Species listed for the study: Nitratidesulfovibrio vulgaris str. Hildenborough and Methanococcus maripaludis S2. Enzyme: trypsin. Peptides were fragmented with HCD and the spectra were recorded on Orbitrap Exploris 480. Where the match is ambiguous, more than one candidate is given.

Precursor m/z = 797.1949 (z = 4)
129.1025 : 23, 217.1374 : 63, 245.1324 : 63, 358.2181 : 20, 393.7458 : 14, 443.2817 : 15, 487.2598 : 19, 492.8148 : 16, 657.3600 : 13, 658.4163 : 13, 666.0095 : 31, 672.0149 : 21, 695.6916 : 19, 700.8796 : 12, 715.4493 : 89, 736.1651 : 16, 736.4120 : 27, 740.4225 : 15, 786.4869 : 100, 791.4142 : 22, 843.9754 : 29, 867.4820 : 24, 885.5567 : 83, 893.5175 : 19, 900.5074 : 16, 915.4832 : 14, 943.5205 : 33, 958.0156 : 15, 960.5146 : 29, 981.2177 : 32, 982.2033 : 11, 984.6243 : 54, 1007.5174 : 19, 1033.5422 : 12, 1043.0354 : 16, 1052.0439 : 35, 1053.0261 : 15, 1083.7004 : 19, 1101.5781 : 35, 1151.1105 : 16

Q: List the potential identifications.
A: MLIEVAKTQEKEVGDGTTTAVVVAGELLRK
Estimated confidence: very strong

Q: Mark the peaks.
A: 786.4869 (y7); 715.4493 (y6); 885.5567 (y8); 217.1374 (a2); 245.1324 (b2); 984.6243 (y9); 1101.5781 (b21(2+)); 1052.0439 (b20(2+)); 943.5205 (y27(3+)); 981.2177 (y28(3+)); 843.9754 (y17(2+)); 736.4120 (y28(4+) 13C); 867.4820 (y25(3+)); 129.1025 (y1-18); 358.2181 (b3); 487.2598 (b4); 1083.7004 (y10); 1007.5174 (b19-18(2+)); 893.5175 (y18(2+)); 1151.1105 (b22(2+)); 492.8148 (y9(2+)); 1043.0354 (b20-18(2+)); 900.5074 (y26(3+)); 736.1651 (y28(4+)); 443.2817 (y8(2+)); 915.4832 (b17(2+)); 393.7458 (y7(2+)); 657.3600 (b6); 700.8796 (b12(2+))